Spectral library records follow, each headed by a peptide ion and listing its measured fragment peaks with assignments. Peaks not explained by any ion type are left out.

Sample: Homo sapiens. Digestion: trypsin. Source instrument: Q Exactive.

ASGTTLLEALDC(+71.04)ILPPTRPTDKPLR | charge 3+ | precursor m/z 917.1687
[
70.066|37 imm P
74.060|6 imm T
84.045|11 imm E-H2O
84.081|7 imm K-NH3
86.097|100 imm L/I
102.055|7 imm E
141.066|2 b2-H2O
159.079|20 b2
175.119|25 y1
198.087|8 b3-H2O
216.098|4 b3
299.135|9 b4-H2O
317.145|4 b4
400.183|11 b5-H2O
418.197|5 b5
442.228|6 internal-PTDK
513.266|11 b6-H2O
513.350|31 y4
531.278|5 b6
626.345|3 b7-H2O
1260.691|3 y11-NH3
1277.729|69 y11
1390.799|3 y12
1677.934|4 y14
1792.971|5 y15
1977.059|3 y17
]
How sure: 99%